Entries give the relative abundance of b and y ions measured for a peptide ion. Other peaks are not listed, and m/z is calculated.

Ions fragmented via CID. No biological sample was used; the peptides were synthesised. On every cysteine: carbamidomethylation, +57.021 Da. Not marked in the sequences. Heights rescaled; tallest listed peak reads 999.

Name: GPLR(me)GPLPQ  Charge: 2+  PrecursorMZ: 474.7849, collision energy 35
- 147.0764;40 "y1"
- 244.1292;639 "y2"
- 401.7503;220 "b8 2+"
- 438.2823;40 "b4"
- 495.3038;10 "b5"
- 511.2875;30 "y5"
- 681.4042;20 "y6"
- 705.4406;999 "b7"

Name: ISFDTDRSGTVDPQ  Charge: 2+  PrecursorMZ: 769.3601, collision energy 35
- 244.1292;260 "y2"
- 359.1561;340 "y3"
- 430.2170;10 "y8 2+"
- 458.2245;20 "y4"
- 463.2187;30 "b4"
- 490.2276;10 "b9 2+"
- 540.7515;20 "b10 2+"
- 559.2722;30 "y5"
- 564.2664;20 "b5"
- 590.2856;10 "b11 2+"
- 595.7678;20 "y11 2+"
- 616.2937;60 "y6"
- 647.7991;310 "b12 2+"
- 669.3021;130 "y12 2+"
- 679.2933;80 "b6"
- 696.3255;509 "b13 2+"
- 703.3257;110 "y7"
- 712.8181;60 "y13 2+"
- 835.3945;90 "b7"
- 859.4268;50 "y8"
- 922.4265;80 "b8"
- 974.4537;60 "y9"
- 979.4479;70 "b9"
- 1075.5015;40 "y10"
- 1080.4956;70 "b10"
- 1179.5641;769 "b11"
- 1190.5284;40 "y11"
- 1294.5909;999 "b12"
- 1337.5968;20 "y12"
- 1391.6438;80 "b13"

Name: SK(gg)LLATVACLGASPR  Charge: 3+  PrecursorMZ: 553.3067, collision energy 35
- 175.1190;10 "y1"
- 272.1717;220 "y2"
- 300.6768;50 "y6 2+"
- 330.1772;20 "b2"
- 359.2037;410 "y3"
- 380.6922;120 "y7 2+"
- 414.2529;70 "b7 2+"
- 416.2107;80 "y8 2+"
- 430.2408;270 "y4"
- 443.2613;40 "b3"
- 449.7715;100 "b8 2+"
- 465.7449;30 "y9 2+"
- 487.2623;999 "y5"
- 516.2687;90 "y10 2+"
- 529.7868;140 "b9 2+"
- 556.3453;30 "b4"
- 586.3288;330 "b10 2+"
- 600.3464;200 "y6"
- 608.3293;10 "y12 2+"
- 614.8395;160 "b11 2+"
- 627.3824;100 "b5"
- 650.3581;210 "b12 2+"
- 664.8714;10 "y13 2+"
- 693.8741;200 "b13 2+"
- 728.4301;70 "b6"
- 742.4005;30 "b14 2+"
- 760.3770;150 "y7"
- 785.9403;10 "y14 2+"
- 827.4985;80 "b7"
- 831.4141;60 "y8"
- 898.5356;60 "b8"
- 1058.5663;50 "b9"

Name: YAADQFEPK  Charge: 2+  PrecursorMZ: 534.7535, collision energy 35
- 235.1077;320 "b2"
- 244.1656;200 "y2"
- 306.1448;60 "b3"
- 373.2082;50 "y3"
- 417.7032;50 "y7 2+"
- 421.1718;80 "b4"
- 453.2218;10 "y8 2+"
- 520.2766;70 "y4"
- 549.2303;30 "b5"
- 648.3351;100 "y5"
- 696.2988;50 "b6"
- 763.3621;180 "y6"
- 825.3414;230 "b7"
- 834.3992;999 "y7"
- 905.4363;110 "y8"

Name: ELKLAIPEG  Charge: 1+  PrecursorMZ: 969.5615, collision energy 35
- 371.2289;10 "b3"
- 484.3130;40 "b4"
- 555.3501;80 "b5"
- 668.4341;999 "b6"
- 727.4349;20 "y7"
- 765.4869;20 "b7"
- 840.5189;20 "y8"
- 894.5295;130 "b8"

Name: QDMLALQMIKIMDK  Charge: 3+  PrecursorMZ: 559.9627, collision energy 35
- 439.7455;43 "y7 2+"
- 503.7748;217 "y8 2+"
- 595.8354;999 "y10 2+"
- 634.3593;43 "y5"
- 652.3774;261 "y11 2+"
- 717.8977;217 "y12 2+"
- 766.3877;43 "b13 2+"
- 775.4112;87 "y13 2+"
- 878.4838;87 "y7"

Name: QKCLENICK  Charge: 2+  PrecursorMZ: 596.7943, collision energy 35
- 307.1435;250 "y2"
- 534.2704;749 "y4"
- 663.3130;250 "y5"
- 776.3971;250 "y6"
- 936.4277;999 "y7"

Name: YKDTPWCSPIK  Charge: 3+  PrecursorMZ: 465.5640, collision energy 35
- 147.1128;40 "y1"
- 222.6445;20 "y4 2+"
- 254.6237;10 "b4 2+"
- 260.1969;20 "y2"
- 292.1656;60 "b2"
- 302.6598;130 "y5 2+"
- 303.1501;90 "b5 2+"
- 357.2496;80 "y3"
- 395.6995;30 "y6 2+"
- 396.1898;939 "b6 2+"
- 407.1925;20 "b3"
- 444.2816;799 "y4"
- 476.2051;170 "b7 2+"
- 494.7497;20 "y8 2+"
- 508.2402;110 "b4"
- 519.7211;70 "b8 2+"
- 552.2631;20 "y9 2+"
- 568.2475;70 "b9 2+"
- 604.3123;999 "y5"
- 605.2930;360 "b5"
- 616.3106;140 "y10 2+"
- 624.7896;70 "b10 2+"
- 790.3916;110 "y6"
- 791.3723;100 "b6"